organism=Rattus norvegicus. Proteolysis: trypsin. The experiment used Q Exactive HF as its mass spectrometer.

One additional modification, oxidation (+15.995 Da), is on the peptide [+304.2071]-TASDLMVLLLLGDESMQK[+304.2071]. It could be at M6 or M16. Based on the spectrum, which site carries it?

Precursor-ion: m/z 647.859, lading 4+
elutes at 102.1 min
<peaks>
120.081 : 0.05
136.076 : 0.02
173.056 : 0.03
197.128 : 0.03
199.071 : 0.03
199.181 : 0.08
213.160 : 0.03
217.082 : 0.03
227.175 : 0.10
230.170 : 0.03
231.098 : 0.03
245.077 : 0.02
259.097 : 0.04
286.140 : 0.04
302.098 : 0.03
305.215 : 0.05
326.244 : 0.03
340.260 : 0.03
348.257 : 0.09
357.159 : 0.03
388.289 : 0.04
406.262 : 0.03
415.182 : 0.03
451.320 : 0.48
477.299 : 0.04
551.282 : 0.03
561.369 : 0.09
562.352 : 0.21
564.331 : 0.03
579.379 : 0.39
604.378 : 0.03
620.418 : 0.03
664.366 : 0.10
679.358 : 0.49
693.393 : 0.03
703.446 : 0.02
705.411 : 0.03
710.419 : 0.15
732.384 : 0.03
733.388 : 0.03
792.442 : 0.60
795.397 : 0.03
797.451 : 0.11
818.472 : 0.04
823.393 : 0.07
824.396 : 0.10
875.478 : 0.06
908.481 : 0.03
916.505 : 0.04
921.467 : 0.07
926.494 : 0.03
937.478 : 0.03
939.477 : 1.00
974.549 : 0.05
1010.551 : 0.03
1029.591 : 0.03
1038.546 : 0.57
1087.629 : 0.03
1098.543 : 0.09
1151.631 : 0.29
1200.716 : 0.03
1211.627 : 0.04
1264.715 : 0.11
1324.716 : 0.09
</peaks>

The location is M6: [+304.2071]-TASDLM[+15.9949]VLLLLGDESMQK[+304.2071]. Compatible with b6 at 939.477, b7 at 1038.546 and b8 at 1151.631: M6. Not compatible: M16.

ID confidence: 99%
Annotation:
- 451.32: y1
- 579.38: y2
- 710.42: y3
- 797.45: y4
- 926.49: y5
- 1098.54: y7
- 1211.63: y8
- 1324.72: y9
- 406.26: b1
- 477.30: b2
- 564.33: b3
- 679.36: b4
- 792.44: b5
- 939.48: b6
- 1038.55: b7
- 1151.63: b8
- 1264.72: b9
- 561.37: y2-18
- 562.35: y2-17
- 693.39: y3-17
- 908.48: y5-18
- 875.48: b6-64
- 921.47: b6-18
- 974.55: b7-64
- 1087.63: b8-64
- 1200.72: b9-64
- 1010.55: a7
- 173.06: int(GD)
- 199.07: int(ES-18)
- 199.18: int(LL-28)
- 213.16: int(VL)
- 217.08: int(ES)
- 227.18: int(LL)
- 245.08: int(DE)
- 286.14: int(LGD)
- 302.10: int(GDE)
- 326.24: int(VLL)
- 340.26: int(LLL)
- 415.18: int(LGDE)
- 305.22: whole tag